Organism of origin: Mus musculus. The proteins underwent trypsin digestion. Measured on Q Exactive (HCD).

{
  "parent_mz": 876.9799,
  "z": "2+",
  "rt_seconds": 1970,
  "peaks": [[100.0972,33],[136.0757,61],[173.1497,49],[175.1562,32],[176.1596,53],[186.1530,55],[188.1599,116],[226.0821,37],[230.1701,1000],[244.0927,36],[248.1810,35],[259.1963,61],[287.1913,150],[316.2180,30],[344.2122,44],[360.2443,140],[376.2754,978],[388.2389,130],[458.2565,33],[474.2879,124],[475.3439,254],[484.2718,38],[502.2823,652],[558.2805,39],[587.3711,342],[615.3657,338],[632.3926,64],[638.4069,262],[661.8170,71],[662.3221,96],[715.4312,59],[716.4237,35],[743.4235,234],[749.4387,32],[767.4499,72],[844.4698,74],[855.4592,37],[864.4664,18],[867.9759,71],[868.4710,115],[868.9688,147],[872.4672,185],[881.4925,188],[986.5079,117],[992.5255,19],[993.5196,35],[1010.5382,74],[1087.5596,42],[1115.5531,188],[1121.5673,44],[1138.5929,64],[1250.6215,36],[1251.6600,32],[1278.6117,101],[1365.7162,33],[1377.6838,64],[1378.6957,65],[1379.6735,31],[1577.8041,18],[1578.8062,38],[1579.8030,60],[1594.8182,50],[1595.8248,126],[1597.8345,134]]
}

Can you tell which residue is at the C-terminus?
The residue is lysine (K).

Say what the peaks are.
376.2754 is y1 +K[+229.1629], 475.3439 is y2 +V, 638.4069 is y3 +Y, 767.4499 is y4 +E, 881.4925 is y5 +N, 1010.5382 is y6 +E, 1138.5929 is y7 +Q, 1365.7162 is y9 +NI, 287.1913 is b1 +[+229.1629]-G, 388.2389 is b2 +T, 502.2823 is b3 +N, 615.3657 is b4 +I, 743.4235 is b5 +Q, 872.4672 is b6 +E, 986.5079 is b7 +N, 1115.5531 is b8 +E, 1278.6117 is b9 +Y, 1377.6838 is b10 +V, 749.4387 is y4-H2O, 864.4664 is y5-NH3, 992.5255 is y6-H2O, 1121.5673 is y7-NH3, 484.2718 is b3-H2O, 259.1963 is a1, 360.2443 is a2, 474.2879 is a3, 587.3711 is a4, 715.4312 is a5, 844.4698 is a6, 1087.5596 is a8, 1250.6215 is a9, 867.9759 is precursor-H2O++, 868.4710 is precursor-NH3++, 226.0821 is internal EN-H2O, 244.0927 is internal EN, 136.0757 is Y immonium, 230.1701 is whole tag, 868.9688 is precursor-NH3++ isotope, 1378.6957 is b10 isotope

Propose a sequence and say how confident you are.
1. [+229.1629]-GTNIQENEYVK[+229.1629] 99%

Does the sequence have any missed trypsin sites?
Missed sites: 0.

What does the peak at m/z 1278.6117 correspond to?
m/z 1278.6117: b9, the first 9 residues (GTNIQENEY), charge 1+.